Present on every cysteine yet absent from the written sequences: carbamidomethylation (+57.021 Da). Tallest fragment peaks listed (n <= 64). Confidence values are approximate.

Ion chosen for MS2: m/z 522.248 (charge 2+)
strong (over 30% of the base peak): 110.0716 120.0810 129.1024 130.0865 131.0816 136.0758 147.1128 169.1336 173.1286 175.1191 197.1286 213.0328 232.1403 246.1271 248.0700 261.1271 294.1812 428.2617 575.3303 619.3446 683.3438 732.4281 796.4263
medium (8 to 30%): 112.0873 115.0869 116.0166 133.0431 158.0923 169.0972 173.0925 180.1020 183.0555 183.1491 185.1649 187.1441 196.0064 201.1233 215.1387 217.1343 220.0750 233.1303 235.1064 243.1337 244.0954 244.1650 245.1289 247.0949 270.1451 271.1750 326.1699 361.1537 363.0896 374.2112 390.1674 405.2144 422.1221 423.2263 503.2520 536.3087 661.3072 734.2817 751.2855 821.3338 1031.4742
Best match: SCIM[+15.9949]LEFK
Assignment confidence: 99%
Lower-ranked matches: n/a
Formula: C45H74N10O14S2
Monoisotopic mass: 1042.4827 Da
Backbone bonds with an ion: 6 of 7
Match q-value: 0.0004
Residues whose order the peaks leave open: S1-C2
Ion assignments: 120.0810 [immonium F]; 129.1024 [y1-18]; 130.0865 [y1-17]; 133.0431 [immonium C(cam)]; 147.1128 [y1]; 220.0750 [a2]; 248.0700 [b2]; 294.1812 [y2]; 361.1537 [b3]; 374.2112 [internal-IM[+15.9949]L]; 390.1674 [internal-M[+15.9949]LE]; 405.2144 [y3-18]; 423.2263 [y3]; 503.2520 [internal-IM[+15.9949]LE]; 536.3087 [y4]; 619.3446 [y5-64]; 683.3438 [y5]; 732.4281 [y6-64]; 796.4263 [y6]

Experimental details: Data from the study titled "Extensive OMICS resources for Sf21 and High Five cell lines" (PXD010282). The study covers Spodoptera frugiperda and Trichoplusia ni. Sample details: strain: Sf21; material: cells; extract: tryptic peptides, high pH reversed-phase prefractionated; method: MaxQuant Andromeda peak list, HCD FTMS. Digestion enzyme: trypsin. Fragment m/z values are singly charged equivalents where a charge could be assigned, and as recorded otherwise.